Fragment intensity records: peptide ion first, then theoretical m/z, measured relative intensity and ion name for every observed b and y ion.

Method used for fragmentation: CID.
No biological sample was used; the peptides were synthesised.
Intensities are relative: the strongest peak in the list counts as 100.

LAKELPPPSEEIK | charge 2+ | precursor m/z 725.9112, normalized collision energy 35
260.197, 1 "y2"
313.223, 2 "b3"
375.231, 1 "b7++"
389.239, 1 "y3"
400.213, 1 "y7++"
442.266, 9 "b4"
467.274, 1 "b9++"
505.282, 1 "y9++"
518.282, 1 "y4"
555.350, 44 "b5"
596.316, 1 "b11++"
605.314, 1 "y5"
633.851, 18 "y11++"
652.403, 5 "b6"
669.369, 3 "y12++"
702.367, 2 "y6"
749.456, 1 "b7"
799.420, 6 "y7"
846.508, 1 "b8"
896.472, 100 "y8"
933.540, 1 "b9"
1009.556, 15 "y9"
1062.583, 1 "b10"
1138.599, 10 "y10"
1191.626, 3 "b11"
1266.694, 1 "y11"
1304.710, 2 "b12"
1337.731, 1 "y12"

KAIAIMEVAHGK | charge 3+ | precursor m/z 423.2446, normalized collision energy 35
147.113, 1 "y1"
157.115, 2 "b3++"
171.100, 2 "y3++"
192.634, 1 "b4++"
200.139, 1 "b2"
204.134, 8 "y2"
206.619, 3 "y4++"
249.176, 1 "b5++"
256.153, 20 "y5++"
313.223, 4 "b3"
314.696, 3 "b6++"
320.674, 8 "y6++"
341.193, 15 "y3"
379.217, 4 "b7++"
384.261, 15 "b4"
386.195, 41 "y7++"
412.230, 59 "y4"
442.737, 6 "y8++"
464.270, 1 "b9++"
478.255, 13 "y9++"
497.345, 67 "b5"
511.299, 55 "y5"
532.800, 7 "b10++"
534.797, 31 "y10++"
561.310, 10 "b11++"
570.316, 100 "y11++"
628.385, 18 "b6"
640.341, 56 "y6"
757.428, 18 "b7"
771.382, 14 "y7"
856.496, 2 "b8"
884.466, 2 "y8"
927.533, 1 "b9"
955.503, 2 "y9"

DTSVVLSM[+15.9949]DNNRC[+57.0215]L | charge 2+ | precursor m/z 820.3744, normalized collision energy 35
292.133, 15 "y2"
304.114, 1 "b3"
403.182, 10 "b4"
448.234, 19 "y3"
469.695, 1 "y7++"
502.251, 22 "b5"
513.211, 1 "y8++"
562.277, 16 "y4"
569.753, 3 "y9++"
615.335, 27 "b6"
619.287, 9 "y10++"
668.821, 9 "y11++"
674.812, 26 "b12++"
676.320, 16 "y5"
702.367, 8 "b7"
712.337, 15 "y12++"
754.827, 33 "b13++"
762.861, 6 "y13++"
791.346, 25 "y6"
849.402, 7 "b8"
938.382, 23 "y7"
964.429, 8 "b9"
1025.414, 100 "y8"
1078.472, 10 "b10"
1138.498, 61 "y9"
1192.515, 13 "b11"
1237.566, 32 "y10"
1336.635, 1 "y11"
1348.616, 40 "b12"
1423.667, 1 "y12"
1508.647, 1 "b13"
1524.714, 1 "y13"

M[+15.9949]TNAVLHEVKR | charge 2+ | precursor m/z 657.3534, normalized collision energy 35
249.090, 6 "b2"
303.214, 15 "y2"
363.133, 6 "b3"
391.238, 6 "y6++"
392.195, 2 "b7++"
402.282, 33 "y3"
434.170, 29 "b4"
440.772, 14 "y7++"
476.290, 9 "y8++"
506.250, 5 "b9++"
531.325, 50 "y4"
533.239, 68 "b5"
533.312, 68 "y9++"
570.298, 24 "b10++"
646.323, 15 "b6"
668.384, 60 "y5"
781.468, 100 "y6"
783.382, 27 "b7"
880.536, 44 "y7"
912.424, 21 "b8"
951.573, 23 "y8"
1011.493, 14 "b9"
1065.616, 23 "y9"
1139.588, 37 "b10"
1166.664, 19 "y10"

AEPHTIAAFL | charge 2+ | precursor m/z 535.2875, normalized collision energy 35
201.087, 8 "b2"
279.170, 43 "y2"
298.140, 1 "b3"
325.169, 1 "b6++"
350.207, 5 "y3"
396.206, 4 "b8++"
421.245, 9 "y4"
435.199, 20 "b4"
435.248, 20 "y8++"
469.740, 100 "b9++"
534.329, 1 "y5"
635.376, 2 "y6"
649.330, 11 "b6"
720.367, 15 "b7"
772.435, 1 "y7"
791.405, 59 "b8"
869.488, 24 "y8"
938.473, 34 "b9"
998.531, 1 "y9"

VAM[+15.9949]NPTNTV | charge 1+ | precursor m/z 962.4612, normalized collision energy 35
318.148, 1 "b3"
333.177, 3 "y3"
432.191, 13 "b4"
434.225, 1 "y4"
529.244, 4 "b5"
531.277, 81 "y5"
630.292, 19 "b6"
645.320, 37 "y6"
744.334, 68 "b7"
792.356, 28 "y7"
845.382, 100 "b8"
863.393, 11 "y8"

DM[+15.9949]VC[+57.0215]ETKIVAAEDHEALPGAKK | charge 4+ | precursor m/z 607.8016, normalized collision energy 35
202.137, 1 "y4++"
205.139, 1 "y6+++"
228.818, 1 "y7+++"
250.663, 3 "y5++"
263.070, 8 "b2"
275.208, 1 "y2"
307.205, 1 "y6++"
317.519, 1 "y9+++"
346.245, 1 "y3"
362.138, 3 "b3"
403.266, 1 "y4"
407.245, 1 "y8++"
422.554, 1 "y12+++"
440.681, 4 "b7++"
446.233, 2 "y13+++"
475.775, 8 "y9++"
479.256, 4 "y14+++"
497.223, 5 "b8++"
500.319, 11 "y5"
516.951, 3 "y15+++"
522.169, 2 "b4"
533.288, 8 "y10++"
539.241, 2 "b14+++"
546.757, 8 "b9++"
559.649, 5 "y16+++"
582.255, 8 "b15+++"
582.275, 8 "b10++"
593.332, 18 "y17+++"
597.809, 4 "y11++"
613.403, 1 "y6"
617.794, 2 "b11++"
633.328, 19 "y12++"
643.629, 54 "b17+++"
651.211, 4 "b5"
668.846, 77 "y13++"
675.980, 3 "b18+++"
682.315, 2 "b12++"
684.440, 7 "y7"
689.690, 17 "y19+++"
718.381, 40 "y14++"
718.666, 40 "b20+++"
722.712, 100 "y20+++"
752.259, 7 "b6"
761.365, 2 "b21+++"
774.923, 21 "y15++"
808.358, 1 "b14++"
813.483, 3 "y8"
872.879, 1 "b15++"
880.354, 7 "b7"
889.494, 1 "y17++"
908.398, 10 "b16++"
950.542, 1 "y9"
954.015, 1 "y18++"
964.940, 8 "b17++"
993.438, 7 "b8"
1013.466, 1 "b18++"
1034.031, 1 "y19++"
1041.977, 1 "b19++"
1065.569, 1 "y10"
1077.496, 2 "b20++"
1083.565, 1 "y20++"
1092.506, 1 "b9"
1163.543, 1 "b10"
1234.581, 1 "b11"
1265.648, 1 "y12"

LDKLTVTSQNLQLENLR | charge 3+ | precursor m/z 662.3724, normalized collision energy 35
201.627, 1 "y3++"
229.118, 1 "b2"
235.652, 1 "b4++"
266.148, 1 "y4++"
286.176, 1 "b5++"
288.203, 6 "y2"
335.710, 1 "b6++"
357.213, 5 "b3"
386.234, 1 "b7++"
386.719, 6 "y6++"
402.246, 23 "y3"
429.750, 1 "b8++"
443.261, 12 "y7++"
470.297, 8 "b4"
493.779, 3 "b9++"
500.283, 7 "y8++"
531.289, 60 "y4"
564.312, 7 "y9++"
571.345, 17 "b5"
607.828, 51 "y10++"
644.373, 90 "y5"
670.413, 29 "b6"
671.372, 25 "b12++"
707.886, 19 "y12++"
727.914, 10 "b13++"
758.410, 9 "y13++"
771.461, 20 "b7"
772.431, 100 "y6"
792.436, 9 "b14++"
814.952, 3 "y14++"
849.457, 7 "b15++"
858.493, 7 "b8"
878.999, 5 "y15++"
885.515, 19 "y7"
905.999, 7 "b16++"
936.513, 2 "y16++"
986.552, 7 "b9"
999.558, 16 "y8"
1100.595, 9 "b10"
1127.617, 1 "y9"
1213.679, 6 "b11"
1214.649, 5 "y10"
1315.696, 1 "y11"
1341.737, 1 "b12"
1454.821, 1 "b13"
1583.864, 1 "b14"

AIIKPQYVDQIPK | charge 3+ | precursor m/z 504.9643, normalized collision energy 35
147.113, 1 "y1"
179.128, 1 "y3++"
185.128, 100 "b2"
243.158, 4 "y4++"
244.166, 20 "y2"
262.184, 1 "b5++"
298.213, 11 "b3"
300.671, 2 "y5++"
326.213, 6 "b6++"
350.205, 22 "y6++"
357.250, 5 "y3"
407.745, 31 "b7++"
426.307, 3 "b4"
431.737, 17 "y7++"
457.279, 37 "b8++"
495.766, 7 "y8++"
514.792, 4 "b9++"
523.360, 2 "b5"
544.293, 14 "y9++"
578.822, 18 "b10++"
600.335, 88 "y5"
608.340, 55 "y10++"
635.364, 35 "b11++"
651.419, 28 "b6"
683.890, 3 "b12++"
699.404, 36 "y6"
721.424, 20 "y12++"
814.482, 39 "b7"
862.467, 16 "y7"
913.551, 2 "b8"
990.525, 1 "y8"
1028.578, 1 "b9"
1087.578, 13 "y9"
1156.636, 1 "b10"
1269.720, 1 "b11"

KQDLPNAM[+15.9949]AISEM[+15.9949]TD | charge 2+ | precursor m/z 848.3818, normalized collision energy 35
257.161, 1 "b2"
372.188, 3 "b3"
382.128, 8 "y3"
384.206, 1 "b7++"
485.272, 38 "b4"
493.242, 2 "b9++"
511.170, 2 "y4"
549.784, 1 "b10++"
582.325, 2 "b5"
593.300, 1 "b11++"
598.202, 33 "y5"
657.822, 1 "b12++"
696.367, 9 "b6"
711.287, 11 "y6"
731.339, 18 "b13++"
767.405, 17 "b7"
781.863, 40 "b14++"
782.324, 40 "y7"
914.440, 22 "b8"
929.359, 12 "y8"
985.477, 16 "b9"
1000.396, 9 "y9"
1098.561, 100 "b10"
1114.439, 2 "y10"
1185.593, 15 "b11"
1211.492, 76 "y11"
1314.636, 16 "b12"
1324.576, 7 "y12"
1439.603, 2 "y13"
1461.671, 2 "b13"
1567.661, 1 "y14"

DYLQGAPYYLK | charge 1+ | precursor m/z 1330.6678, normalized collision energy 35
423.260, 4 "y3"
520.240, 2 "b4"
577.262, 1 "b5"
586.324, 2 "y4"
648.299, 8 "b6"
683.376, 100 "y5"
745.352, 1 "b7"
754.413, 10 "y6"
811.435, 27 "y7"
908.415, 4 "b8"
939.493, 6 "y8"
1052.578, 13 "y9"
1071.478, 10 "b9"
1184.562, 9 "b10"
1215.641, 49 "y10"

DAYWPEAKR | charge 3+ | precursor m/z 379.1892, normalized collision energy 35
152.111, 1 "y2++"
175.119, 1 "y1"
187.071, 11 "b2"
252.150, 1 "y4++"
300.677, 8 "y5++"
303.214, 1 "y2"
350.135, 5 "b3"
374.251, 1 "y3"
393.716, 40 "y6++"
475.248, 100 "y7++"
481.224, 1 "b8++"
503.294, 1 "y4"
510.767, 1 "y8++"
536.214, 1 "b4"
600.346, 2 "y5"
633.267, 1 "b5"
762.309, 1 "b6"
786.426, 1 "y6"

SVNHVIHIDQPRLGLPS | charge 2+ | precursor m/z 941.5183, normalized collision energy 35
301.151, 1 "b3"
316.187, 1 "y3"
373.208, 1 "y4"
438.210, 13 "b4"
450.756, 1 "b8++"
486.292, 2 "y5"
508.270, 2 "b9++"
537.278, 51 "b5"
548.311, 2 "y10++"
572.299, 1 "b10++"
642.393, 6 "y6"
650.362, 38 "b6"
673.383, 3 "y12++"
698.876, 4 "b12++"
739.446, 95 "y7"
755.418, 6 "b13++"
783.929, 11 "b14++"
787.421, 40 "b7"
791.447, 23 "y14++"
840.471, 81 "b15++"
848.468, 20 "y15++"
867.505, 100 "y8"
888.997, 50 "b16++"
898.002, 10 "y16++"
900.505, 33 "b8"
982.532, 50 "y9"
1015.532, 83 "b9"
1095.616, 31 "y10"
1143.591, 32 "b10"
1232.675, 99 "y11"
1240.643, 2 "b11"
1345.759, 86 "y12"
1396.744, 1 "b12"
1444.827, 14 "y13"
1509.828, 1 "b13"
1566.850, 1 "b14"
1581.886, 2 "y14"
1679.934, 3 "b15"
1695.929, 1 "y15"

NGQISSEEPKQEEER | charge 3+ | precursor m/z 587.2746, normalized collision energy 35
172.072, 1 "b2"
175.119, 1 "y1"
217.106, 1 "y3++"
300.130, 16 "b3"
304.162, 3 "y2"
345.656, 1 "y5++"
409.704, 1 "y6++"
413.214, 10 "b4"
433.204, 1 "y3"
458.230, 12 "y7++"
500.246, 1 "b5"
522.751, 4 "y8++"
562.247, 1 "y4"
587.273, 1 "y9++"
587.278, 1 "b6"
599.789, 1 "b11++"
630.789, 20 "y10++"
664.310, 1 "b12++"
674.305, 100 "y11++"
690.305, 1 "y5"
716.321, 1 "b7"
728.831, 2 "b13++"
730.847, 100 "y12++"
793.352, 1 "b14++"
794.876, 15 "y13++"
823.387, 7 "y14++"
845.364, 1 "b8"
915.453, 1 "y7"
942.416, 1 "b9"
1044.496, 1 "y8"
1070.511, 1 "b10"
1173.538, 1 "y9"